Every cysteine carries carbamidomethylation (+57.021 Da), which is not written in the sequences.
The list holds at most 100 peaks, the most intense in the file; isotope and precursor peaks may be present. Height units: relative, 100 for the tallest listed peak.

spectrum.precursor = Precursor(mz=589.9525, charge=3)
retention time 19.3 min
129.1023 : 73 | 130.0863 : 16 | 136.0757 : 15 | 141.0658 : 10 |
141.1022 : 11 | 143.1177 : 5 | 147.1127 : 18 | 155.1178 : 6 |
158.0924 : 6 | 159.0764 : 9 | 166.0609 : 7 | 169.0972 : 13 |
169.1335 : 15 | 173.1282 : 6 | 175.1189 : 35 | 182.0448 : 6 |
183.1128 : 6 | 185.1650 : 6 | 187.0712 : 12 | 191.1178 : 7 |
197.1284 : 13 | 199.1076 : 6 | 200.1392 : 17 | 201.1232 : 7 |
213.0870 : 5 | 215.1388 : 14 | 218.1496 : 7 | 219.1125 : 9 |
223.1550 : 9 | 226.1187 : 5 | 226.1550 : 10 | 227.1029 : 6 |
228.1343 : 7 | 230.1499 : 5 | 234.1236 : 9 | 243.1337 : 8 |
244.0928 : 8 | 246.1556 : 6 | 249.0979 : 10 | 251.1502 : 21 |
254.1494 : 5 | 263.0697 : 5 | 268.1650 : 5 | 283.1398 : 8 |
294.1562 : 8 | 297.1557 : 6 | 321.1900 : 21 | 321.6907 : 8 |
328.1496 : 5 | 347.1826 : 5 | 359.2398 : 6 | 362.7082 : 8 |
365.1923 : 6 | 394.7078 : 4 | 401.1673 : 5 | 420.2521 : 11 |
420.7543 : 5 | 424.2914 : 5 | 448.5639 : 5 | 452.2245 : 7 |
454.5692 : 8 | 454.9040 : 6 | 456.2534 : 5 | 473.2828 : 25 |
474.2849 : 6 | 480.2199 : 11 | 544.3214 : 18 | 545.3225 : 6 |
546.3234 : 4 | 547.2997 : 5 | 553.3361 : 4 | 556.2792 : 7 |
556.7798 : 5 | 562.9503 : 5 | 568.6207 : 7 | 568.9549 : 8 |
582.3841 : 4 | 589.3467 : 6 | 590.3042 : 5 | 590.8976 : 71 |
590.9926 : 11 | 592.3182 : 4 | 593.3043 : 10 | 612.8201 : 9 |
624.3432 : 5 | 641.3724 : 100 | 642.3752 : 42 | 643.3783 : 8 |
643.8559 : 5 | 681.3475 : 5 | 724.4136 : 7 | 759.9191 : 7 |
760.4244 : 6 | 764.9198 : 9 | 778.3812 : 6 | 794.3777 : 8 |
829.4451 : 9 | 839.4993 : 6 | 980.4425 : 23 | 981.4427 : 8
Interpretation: ADGVHLGQSDM[+15.9949]PANLAR
Estimated confidence: very strong
Close rivals: nothing close
Mods: oxidation on M11 | Elemental formula: C72H118N24O26S | Matched intensity: 40% | Backbone bonds with an ion: 13 of 16 | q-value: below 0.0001 | From protein: Thiamine-phosphate synthase (thiE, B6ERB5) | Residues: 79-95 | Protein's organism: Aliivibrio salmonicida
Marked peaks: [(158.0924, "y(1)-17"), (159.0764, "a(2)"), (175.1189, "y(1)"), (187.0712, "b(2)"), (244.0928, "b(3)"), (246.1556, "y(2)"), (283.1398, "internal PAN"), (294.1562, "internal GVH"), (297.1557, "b(6)(2+)"), (321.1900, "y(6)(2+)"), (321.6907, "y(6)(2+) isotope"), (359.2398, "y(3)"), (362.7082, "y(7)-64(2+)"), (394.7078, "y(7)(2+)"), (452.2245, "y(8)(2+)"), (456.2534, "y(4)-17"), (473.2828, "y(4)"), (474.2849, "y(4) isotope"), (480.2199, "b(5)"), (544.3214, "y(5)"), (545.3225, "y(5) isotope"), (568.6207, "parent-64(3+)"), (568.9549, "parent-64(3+) isotope"), (593.3043, "b(6)"), (624.3432, "y(6)-17"), (641.3724, "y(6)"), (642.3752, "y(6) isotope"), (643.3783, "y(6) 2nd isotope"), (724.4136, "y(7)-64"), (778.3812, "b(8)"), (980.4425, "b(10)"), (981.4427, "b(10) isotope")]

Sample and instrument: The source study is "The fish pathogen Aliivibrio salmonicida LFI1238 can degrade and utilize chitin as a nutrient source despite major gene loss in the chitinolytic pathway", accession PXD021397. Origin (species): Aliivibrio salmonicida LFI1238. Sample details: strain: LFI1238; medium: minimal medium with 1% beta-chitin as sole carbon source; time: mid-exponential phase. Cleaved with trypsin. Acquisition: HCD on Q Exactive.